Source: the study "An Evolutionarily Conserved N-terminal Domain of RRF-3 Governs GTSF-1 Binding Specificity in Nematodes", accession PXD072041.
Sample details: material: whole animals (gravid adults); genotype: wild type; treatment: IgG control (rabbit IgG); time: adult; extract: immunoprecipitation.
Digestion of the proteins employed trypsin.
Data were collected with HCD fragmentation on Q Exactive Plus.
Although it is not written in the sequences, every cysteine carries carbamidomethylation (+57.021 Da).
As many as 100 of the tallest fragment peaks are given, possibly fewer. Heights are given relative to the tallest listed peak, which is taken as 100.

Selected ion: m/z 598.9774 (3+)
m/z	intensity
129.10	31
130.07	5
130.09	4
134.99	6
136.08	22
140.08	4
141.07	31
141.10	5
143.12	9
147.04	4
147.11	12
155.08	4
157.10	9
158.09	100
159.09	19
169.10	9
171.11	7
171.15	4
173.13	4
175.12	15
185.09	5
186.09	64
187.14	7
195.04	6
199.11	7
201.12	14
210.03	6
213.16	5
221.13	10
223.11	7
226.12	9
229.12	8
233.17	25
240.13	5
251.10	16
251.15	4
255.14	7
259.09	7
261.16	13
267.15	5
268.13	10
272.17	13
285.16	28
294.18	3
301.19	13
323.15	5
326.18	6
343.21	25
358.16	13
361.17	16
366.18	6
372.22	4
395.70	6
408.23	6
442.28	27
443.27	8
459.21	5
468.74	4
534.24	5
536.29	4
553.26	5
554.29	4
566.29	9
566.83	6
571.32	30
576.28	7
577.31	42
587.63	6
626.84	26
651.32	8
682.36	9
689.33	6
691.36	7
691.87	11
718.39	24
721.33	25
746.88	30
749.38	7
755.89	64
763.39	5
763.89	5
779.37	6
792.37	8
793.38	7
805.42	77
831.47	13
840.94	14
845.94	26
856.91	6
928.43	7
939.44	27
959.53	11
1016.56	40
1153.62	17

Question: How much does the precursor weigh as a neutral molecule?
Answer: A neutral mass of 1793.910 Da follows from (m/z − 1.00728) × 3.

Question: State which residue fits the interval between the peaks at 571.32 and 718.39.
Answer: Between the peaks lies a gap of 147.07, matching phenylalanine (F), for which the residue mass is 147.07.

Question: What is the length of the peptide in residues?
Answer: A total of 16 residues.

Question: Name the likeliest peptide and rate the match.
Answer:
#1 NAVEEVHGQLFEVAPR | very strong

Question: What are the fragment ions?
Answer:
ion	m/z
a2	158.09
y14++	805.42
b2	186.09
y13++	755.89
y10++	577.31
y9	1016.56
y13-H2O++	746.88
y5	571.32
b3	285.16
y4	442.28
y11++	626.84
internal LF-CO	233.17
y3	343.21
y6	718.39
y10	1153.62
y1	175.12
internal VE-CO	201.12
y15++	840.94
y2	272.17
y7	831.47
internal VEE	358.16
internal LF	261.16
y8	959.53
y12++ 13C	691.87
b3-NH3	268.13
y12-H2O++	682.36
internal AV-CO	143.12
internal AP	169.10
internal VE	229.12
internal AV	171.11
internal EE	259.09
y12++	691.36
y2-NH3	255.14
internal EVH	366.18
b7	779.37
b3-H2O	267.15
internal AP-CO	141.10
internal HGQ	323.15
y5-NH3	554.29

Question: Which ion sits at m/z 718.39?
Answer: m/z 718.39 is due to y6, that is, the last 6 residues (FEVAPR), charge 1+.

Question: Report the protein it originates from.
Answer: Mitogen-activated protein kinase (WBGene00204756, A0A2A6BBK8, Pristionchus pacificus), residues 13 to 28.

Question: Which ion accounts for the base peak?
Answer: mz=158.09; ion=a2; description=the first 2 residues (NA), charge 1+, minus CO

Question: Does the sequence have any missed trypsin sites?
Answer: None present.